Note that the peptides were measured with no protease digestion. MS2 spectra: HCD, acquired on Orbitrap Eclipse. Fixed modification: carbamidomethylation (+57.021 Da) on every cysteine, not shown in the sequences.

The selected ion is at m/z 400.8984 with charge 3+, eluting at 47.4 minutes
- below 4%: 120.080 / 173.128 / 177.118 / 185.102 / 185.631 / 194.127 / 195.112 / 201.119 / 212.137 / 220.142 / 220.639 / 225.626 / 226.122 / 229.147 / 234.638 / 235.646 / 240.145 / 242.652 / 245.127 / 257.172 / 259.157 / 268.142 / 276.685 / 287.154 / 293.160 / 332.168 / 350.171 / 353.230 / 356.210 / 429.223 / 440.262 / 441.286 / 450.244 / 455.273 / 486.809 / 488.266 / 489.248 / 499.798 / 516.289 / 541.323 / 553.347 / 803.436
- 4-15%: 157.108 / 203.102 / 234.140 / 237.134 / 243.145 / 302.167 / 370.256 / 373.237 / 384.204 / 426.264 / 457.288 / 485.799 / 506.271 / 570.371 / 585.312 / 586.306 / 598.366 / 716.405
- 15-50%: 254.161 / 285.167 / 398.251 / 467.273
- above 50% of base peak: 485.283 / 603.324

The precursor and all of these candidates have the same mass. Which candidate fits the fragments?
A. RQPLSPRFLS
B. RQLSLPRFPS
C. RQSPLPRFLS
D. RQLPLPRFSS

B, that is, RQLSLPRFPS.

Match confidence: firm
Annotation:
120.080 → Imm-F
203.102 → y2
234.140 → b4-H2O++
243.145 → b4++
245.127 → y4-NH3++
254.161 → int PR
257.172 → a2
268.142 → b2-NH3
285.167 → b2
293.160 → y5-H2O++
302.167 → y5++
350.171 → y3
370.256 → a3
398.251 → b3
426.264 → b7++
457.288 → a4
467.273 → b4-H2O
485.283 → b4
488.266 → y4-H2O
489.248 → y4-NH3
499.798 → b8++
506.271 → y4
570.371 → a5
585.312 → y5-H2O
598.366 → b5
603.324 → y5
716.405 → y6
803.436 → y7